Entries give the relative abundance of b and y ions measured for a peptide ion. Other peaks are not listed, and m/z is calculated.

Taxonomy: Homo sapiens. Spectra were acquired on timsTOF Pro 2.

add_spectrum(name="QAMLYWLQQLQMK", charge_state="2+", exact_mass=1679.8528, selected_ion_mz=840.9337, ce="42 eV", mass=np.array([331.143, 444.228, 519.296, 607.291, 647.354, 775.413, 888.497, 1074.576, 1162.571, 1237.640]), relInt=np.array([54, 61, 100, 86, 49, 55, 42, 43, 42, 48]), ann=["b(3)", "b(4)", "y(4)", "b(5)", "y(5)", "y(6)", "y(7)", "y(8)", "b(9)", "y(9)"])

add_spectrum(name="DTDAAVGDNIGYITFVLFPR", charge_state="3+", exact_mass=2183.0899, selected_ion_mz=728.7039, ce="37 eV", mass=np.array([266.666, 272.172, 332.109, 403.146, 419.240, 474.183, 532.324, 573.251, 630.273, 631.393, 745.300, 778.461, 859.343, 879.509, 972.427, 992.593, 1029.448, 1155.656, 1192.512, 1212.678, 1305.596, 1325.762]), relInt=np.array([54, 28, 43, 29, 41, 45, 34, 39, 14, 40, 35, 76, 41, 100, 26, 8, 21, 21, 3, 14, 15, 17]), ann=["y(4)^2+", "y(2)", "b(3)", "b(4)", "y(3)", "b(5)", "y(4)", "b(6)", "b(7)", "y(5)", "b(8)", "y(6)", "b(9)", "y(7)", "b(10)", "y(8)", "b(11)", "y(9)", "b(12)", "y(10)", "b(13)", "y(11)"])

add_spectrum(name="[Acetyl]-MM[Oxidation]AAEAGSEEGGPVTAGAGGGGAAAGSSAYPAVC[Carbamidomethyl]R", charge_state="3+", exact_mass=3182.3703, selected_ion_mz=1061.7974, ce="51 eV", mass=np.array([253.131, 321.094, 392.131, 434.218, 463.168, 505.255, 534.251, 592.211, 602.308, 663.248, 669.317, 697.828, 720.269, 726.338, 765.371, 807.301, 818.878, 904.921, 923.440, 936.344, 1010.472, 1060.003, 1067.494, 1122.408, 1124.524, 1138.531, 1209.568, 1280.605, 1636.750]), relInt=np.array([7, 100, 69, 69, 72, 46, 7, 46, 59, 63, 61, 7, 19, 72, 49, 76, 84, 62, 56, 43, 27, 56, 33, 34, 65, 55, 44, 43, 7]), ann=["y(4)^2+", "b(2)", "b(3)", "y(3)", "b(4)", "y(4)", "y(10)^2+", "b(5)", "y(5)", "b(6)", "y(14)^2+", "y(15)^2+", "b(7)", "y(16)^2+", "y(6)", "b(8)", "y(19)^2+", "y(21)^2+", "y(8)", "b(9)", "y(9)", "y(25)^2+", "y(10)", "b(11)", "y(26)^2+", "y(11)", "y(12)", "y(13)", "y(19)"])

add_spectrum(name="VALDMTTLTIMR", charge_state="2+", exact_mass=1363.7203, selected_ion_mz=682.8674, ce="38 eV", mass=np.array([284.197, 306.159, 399.224, 419.243, 520.291, 530.264, 631.312, 633.375, 734.423, 835.471, 845.444, 966.511, 1081.538, 1194.622, 1265.659]), relInt=np.array([16, 27, 24, 15, 68, 20, 18, 25, 100, 58, 6, 59, 94, 24, 3]), ann=["b(3)", "y(2)", "b(4)", "y(3)", "y(4)", "b(5)", "b(6)", "y(5)", "y(6)", "y(7)", "b(8)", "y(8)", "y(9)", "y(10)", "y(11)"])

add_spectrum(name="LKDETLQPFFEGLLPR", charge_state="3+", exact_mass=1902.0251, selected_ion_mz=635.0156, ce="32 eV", mass=np.array([242.186, 350.697, 385.256, 414.727, 416.240, 463.253, 486.256, 498.340, 538.300, 555.361, 587.304, 684.404, 700.388, 828.446, 831.430, 831.472, 978.541, 1075.594]), relInt=np.array([91, 89, 100, 97, 77, 96, 68, 70, 85, 62, 62, 69, 49, 79, 79, 71, 39, 42]), ann=["b(2)", "b(6)^2+", "y(3)", "b(7)^2+", "y(7)^2+", "b(8)^2+", "b(4)", "y(4)", "y(9)^2+", "y(5)", "b(5)", "y(6)", "b(6)", "b(7)", "y(14)^2+", "y(7)", "y(8)", "y(9)"])

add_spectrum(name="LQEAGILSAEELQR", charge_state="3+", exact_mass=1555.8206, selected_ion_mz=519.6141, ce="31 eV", mass=np.array([242.150, 303.178, 371.193, 416.262, 442.230, 473.254, 499.251, 545.304, 612.335, 674.347, 725.419, 745.384, 812.451, 832.416, 883.488, 945.500, 1058.584]), relInt=np.array([12, 22, 10, 26, 28, 21, 30, 43, 26, 77, 29, 21, 12, 100, 13, 13, 16]), ann=["b(2)", "y(2)", "b(3)", "y(3)", "b(4)", "y(8)^2+", "b(5)", "y(4)", "b(6)", "y(5)", "b(7)", "y(6)", "b(8)", "y(7)", "b(9)", "y(8)", "y(9)"])

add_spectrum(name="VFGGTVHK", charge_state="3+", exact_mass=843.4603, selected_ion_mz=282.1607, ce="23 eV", mass=np.array([284.172, 383.240, 484.288, 541.309, 598.331]), relInt=np.array([100, 73, 100, 97, 92]), ann=["y(2)", "y(3)", "y(4)", "y(5)", "y(6)"])

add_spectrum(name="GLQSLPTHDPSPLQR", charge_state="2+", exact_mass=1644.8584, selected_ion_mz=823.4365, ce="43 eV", mass=np.array([299.171, 386.203, 499.287, 513.314, 596.340, 697.388, 697.399, 812.426, 834.447, 949.474, 949.485, 1046.526, 1050.533, 1147.585, 1260.670, 1347.702, 1471.754]), relInt=np.array([62, 57, 50, 59, 30, 100, 92, 49, 41, 48, 68, 76, 31, 82, 13, 45, 51]), ann=["b(3)", "b(4)", "b(5)", "y(4)", "b(6)", "b(7)", "y(6)", "y(7)", "b(8)", "b(9)", "y(8)", "b(10)", "y(9)", "y(10)", "y(11)", "y(12)", "b(14)"])

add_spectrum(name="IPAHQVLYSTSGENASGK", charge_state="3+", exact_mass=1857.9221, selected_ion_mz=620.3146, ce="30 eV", mass=np.array([476.246, 547.299, 605.289, 646.367, 662.310, 749.342, 749.370, 759.451, 850.390, 873.426, 922.515, 937.422, 1009.547, 1100.485, 1648.792]), relInt=np.array([74, 73, 38, 48, 65, 32, 17, 61, 7, 60, 55, 65, 100, 8, 7]), ann=["y(5)", "b(5)", "y(6)", "b(6)", "y(7)", "y(8)", "b(14)^2+", "b(7)", "y(9)", "y(17)^2+", "b(8)", "y(10)", "b(9)", "y(11)", "y(16)"])